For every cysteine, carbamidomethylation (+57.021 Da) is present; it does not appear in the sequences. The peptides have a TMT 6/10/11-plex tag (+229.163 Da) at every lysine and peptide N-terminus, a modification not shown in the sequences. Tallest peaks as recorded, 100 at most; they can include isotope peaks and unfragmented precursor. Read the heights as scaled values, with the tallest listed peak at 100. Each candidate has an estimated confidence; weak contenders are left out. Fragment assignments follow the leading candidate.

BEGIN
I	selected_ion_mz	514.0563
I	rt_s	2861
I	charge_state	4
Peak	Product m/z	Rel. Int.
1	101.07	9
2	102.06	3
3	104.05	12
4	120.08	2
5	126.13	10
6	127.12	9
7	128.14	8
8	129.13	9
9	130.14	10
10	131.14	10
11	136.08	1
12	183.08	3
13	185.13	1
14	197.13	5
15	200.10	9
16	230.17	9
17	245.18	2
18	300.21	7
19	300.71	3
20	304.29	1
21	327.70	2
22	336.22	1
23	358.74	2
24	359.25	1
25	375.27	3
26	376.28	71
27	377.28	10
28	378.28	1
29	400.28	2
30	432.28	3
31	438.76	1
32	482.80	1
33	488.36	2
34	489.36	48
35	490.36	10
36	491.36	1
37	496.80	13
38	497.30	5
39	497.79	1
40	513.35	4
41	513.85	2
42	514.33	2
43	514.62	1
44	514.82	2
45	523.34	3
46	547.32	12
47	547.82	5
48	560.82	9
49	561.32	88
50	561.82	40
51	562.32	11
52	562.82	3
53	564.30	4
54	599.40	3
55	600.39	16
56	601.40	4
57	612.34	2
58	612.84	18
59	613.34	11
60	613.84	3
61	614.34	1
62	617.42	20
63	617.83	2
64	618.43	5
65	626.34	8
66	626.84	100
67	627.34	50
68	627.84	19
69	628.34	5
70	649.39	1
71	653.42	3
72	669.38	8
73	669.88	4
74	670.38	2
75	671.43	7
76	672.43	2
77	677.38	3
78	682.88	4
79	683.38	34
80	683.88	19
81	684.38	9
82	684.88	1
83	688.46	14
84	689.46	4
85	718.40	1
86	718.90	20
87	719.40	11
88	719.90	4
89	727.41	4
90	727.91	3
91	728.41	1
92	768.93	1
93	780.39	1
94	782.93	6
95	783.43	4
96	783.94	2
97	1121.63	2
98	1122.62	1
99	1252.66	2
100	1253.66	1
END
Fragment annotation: 376.28 is y1, 489.36 is y2, 245.18 is y2++, 617.42 is y3, 688.46 is y4, 358.74 is b2++, 432.28 is b3++, 496.80 is b4++, 1121.63 is b5, 561.32 is b5++, 1252.66 is b6, 626.84 is b6++, 683.38 is b7++, 718.90 is b8++, 782.93 is b9++, 359.25 is y1-NH3, 600.39 is y3-NH3, 671.43 is y4-NH3, 336.22 is y4-NH3++, 617.83 is b6-H2O++, 185.13 is internal IA, 200.10 is internal AQ, 101.07 is imm(Q), 102.06 is imm(E), 104.05 is imm(M), 120.08 is imm(F), 230.17 is cleaved tag, 126.13 is tag reporter, 127.12 is tag reporter, 128.14 is tag reporter, 129.13 is tag reporter, 130.14 is tag reporter, 131.14 is tag reporter, 377.28 is y1 isotope, 378.28 is y1 2nd isotope, 490.36 is y2 isotope, 491.36 is y2 2nd isotope, 497.30 is b4++ isotope, 497.79 is b4++ 2nd isotope, 561.82 is b5++ isotope, 562.32 is b5++ 2nd isotope, 562.82 is b5++ 3rd isotope, 601.40 is y3-NH3 isotope, 618.43 is y3 isotope, 627.34 is b6++ isotope, 627.84 is b6++ 2nd isotope, 628.34 is b6++ 3rd isotope, 672.43 is y4-NH3 isotope, 683.88 is b7++ isotope, 684.38 is b7++ 2nd isotope, 684.88 is b7++ 3rd isotope, 689.46 is y4 isotope, 719.40 is b8++ isotope, 719.90 is b8++ 2nd isotope, 783.43 is b9++ isotope, 783.94 is b9++ 2nd isotope, 1253.66 is b6 isotope
Peptide matches:
1. EKFEEMIAQIK	high, 99%
Molecular formula: C85[13C]12H160N17[15N]3O25S
Precursor error: +3.1 ppm
Share of listed intensity explained: 83%
Cleavages seen: 9 of 10
Protein match: T-complex protein 1 subunit epsilon (Cct5, Q68FQ0)
Protein positions: 283-293

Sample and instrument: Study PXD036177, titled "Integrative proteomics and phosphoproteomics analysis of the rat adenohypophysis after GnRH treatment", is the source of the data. Organism(s): Rattus norvegicus. Sample details: material: adenohypophysis; multiplexed conditions: negative control and GnRH (gonadorelin) treated. Proteolytic enzyme: trypsin. Acquisition details: instrument Q Exactive HF, fragmentation HCD.